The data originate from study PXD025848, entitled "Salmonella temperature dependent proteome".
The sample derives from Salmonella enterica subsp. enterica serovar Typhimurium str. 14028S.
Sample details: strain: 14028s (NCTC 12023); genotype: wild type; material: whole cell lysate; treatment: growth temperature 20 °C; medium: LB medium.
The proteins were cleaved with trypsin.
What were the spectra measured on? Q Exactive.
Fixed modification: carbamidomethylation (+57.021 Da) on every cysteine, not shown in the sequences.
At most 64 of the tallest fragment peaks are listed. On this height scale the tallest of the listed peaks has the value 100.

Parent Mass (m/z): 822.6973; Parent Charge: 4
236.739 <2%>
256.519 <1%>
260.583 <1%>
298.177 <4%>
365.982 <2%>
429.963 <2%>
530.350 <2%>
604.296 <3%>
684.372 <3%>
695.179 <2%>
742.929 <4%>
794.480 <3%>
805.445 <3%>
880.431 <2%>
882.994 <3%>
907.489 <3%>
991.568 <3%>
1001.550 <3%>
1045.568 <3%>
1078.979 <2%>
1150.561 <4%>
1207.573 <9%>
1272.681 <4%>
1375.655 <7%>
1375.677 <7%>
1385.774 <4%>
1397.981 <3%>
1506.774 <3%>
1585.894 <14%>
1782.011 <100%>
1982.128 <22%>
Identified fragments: y11 = 1272.681 | y12 +I = 1385.774 | y13²⁺ +V = 742.929 | y14 +T = 1585.894 | y16 +PV = 1782.011 | y18 +SI = 1982.128 | y18²⁺ = 991.568 | b7 = 805.445 | b10 +TED = 1150.561 | b11 +G = 1207.573 | b11²⁺ = 604.296 | b14 +VSI = 1506.774 | y16-NH3²⁺ = 882.994 | b13-H2O = 1375.677 | int(SIP) = 298.177
Best match: VGMTRIFTEDGVSIPVTVIEVEANRVTQVK (confidence 90%)
Precursor error: +0.2 ppm
Bond coverage: 9 of 29
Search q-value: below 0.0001
Observed mass: 3286.760 Da
Residues the ladder does not order: V1-F7, T8-D10, S13-I14, P15-V16, E20-K30